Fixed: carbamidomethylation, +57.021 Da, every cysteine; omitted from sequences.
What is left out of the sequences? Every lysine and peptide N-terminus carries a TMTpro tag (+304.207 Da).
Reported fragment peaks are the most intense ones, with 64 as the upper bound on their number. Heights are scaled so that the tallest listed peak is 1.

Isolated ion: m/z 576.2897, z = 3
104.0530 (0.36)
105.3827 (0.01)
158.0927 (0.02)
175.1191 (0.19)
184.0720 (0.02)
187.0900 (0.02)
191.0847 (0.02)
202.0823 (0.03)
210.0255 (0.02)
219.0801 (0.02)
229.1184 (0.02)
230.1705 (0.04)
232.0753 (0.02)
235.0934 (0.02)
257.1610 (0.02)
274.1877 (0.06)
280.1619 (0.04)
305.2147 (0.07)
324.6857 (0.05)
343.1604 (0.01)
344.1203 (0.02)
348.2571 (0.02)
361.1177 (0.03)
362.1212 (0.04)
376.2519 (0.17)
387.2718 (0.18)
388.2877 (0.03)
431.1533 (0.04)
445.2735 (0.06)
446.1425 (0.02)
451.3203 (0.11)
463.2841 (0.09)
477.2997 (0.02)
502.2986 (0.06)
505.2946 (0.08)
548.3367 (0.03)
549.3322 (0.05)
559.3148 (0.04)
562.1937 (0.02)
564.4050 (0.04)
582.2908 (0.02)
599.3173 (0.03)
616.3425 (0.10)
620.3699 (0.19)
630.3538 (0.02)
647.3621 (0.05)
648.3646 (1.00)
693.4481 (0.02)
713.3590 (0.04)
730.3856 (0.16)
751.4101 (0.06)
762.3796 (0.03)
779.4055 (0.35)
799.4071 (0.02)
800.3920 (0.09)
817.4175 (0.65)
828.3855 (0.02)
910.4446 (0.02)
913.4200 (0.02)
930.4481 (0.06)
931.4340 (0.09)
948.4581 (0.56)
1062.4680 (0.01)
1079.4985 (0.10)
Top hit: ASNAMMSNNDLVR
Chance of being right: 0.99
Molecular formula: C63[13C]7H120N20[15N]2O24S2
Intensity explained: 87%
Bond coverage: 11 of 12
Source protein: Tropomodulin-1 (Tmod1, P49813)
Position in protein: 328-340
Measured neutral mass: 1725.847 Da
Interpreted peaks:
104.0530 (0.36) immonium M
105.3827 (0.01) ?
158.0927 (0.02) y1-NH3
175.1191 (0.19) y1
184.0720 (0.02) int. SN-H2O
187.0900 (0.02) ?
191.0847 (0.02) int. MS-CO
202.0823 (0.03) int. SN
210.0255 (0.02) ?
219.0801 (0.02) int. MS
229.1184 (0.02) int. DL
230.1705 (0.04) ?
232.0753 (0.02) ?
235.0934 (0.02) ?
257.1610 (0.02) y2-NH3
274.1877 (0.06) y2
280.1619 (0.04) ?
305.2147 (0.07) tag ion
324.6857 (0.05) ?
343.1604 (0.01) int. NDL
344.1203 (0.02) int. NND
348.2571 (0.02) a1
361.1177 (0.03) ?
362.1212 (0.04) ?
376.2519 (0.17) b1
387.2718 (0.18) y3
388.2877 (0.03) ?
431.1533 (0.04) int. SNND
445.2735 (0.06) b2-H2O
446.1425 (0.02) ?
451.3203 (0.11) ?
463.2841 (0.09) b2
477.2997 (0.02) ?
502.2986 (0.06) y4
505.2946 (0.08) ?
548.3367 (0.03) ?
549.3322 (0.05) a3
559.3148 (0.04) b3-H2O
562.1937 (0.02) ?
564.4050 (0.04) ?
582.2908 (0.02) ?
599.3173 (0.03) y5-NH3
616.3425 (0.10) y5
620.3699 (0.19) a4
630.3538 (0.02) b4-H2O
647.3621 (0.05) ?
648.3646 (1.00) b4
693.4481 (0.02) ?
713.3590 (0.04) y6-NH3
730.3856 (0.16) y6
751.4101 (0.06) a5
762.3796 (0.03) b5-NH3
779.4055 (0.35) b5
799.4071 (0.02) y7-H2O
800.3920 (0.09) y7-NH3
817.4175 (0.65) y7
828.3855 (0.02) ?
910.4446 (0.02) b6
913.4200 (0.02) ?
930.4481 (0.06) y8-H2O
931.4340 (0.09) y8-NH3
948.4581 (0.56) y8
1062.4680 (0.01) y9-NH3
1079.4985 (0.10) y9

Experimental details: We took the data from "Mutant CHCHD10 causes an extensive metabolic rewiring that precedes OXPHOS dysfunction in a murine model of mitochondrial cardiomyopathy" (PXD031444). Source organism: Mus musculus. Experimental condition: material: heart. Cleaved with trypsin. Setup: Orbitrap Fusion Lumos, HCD.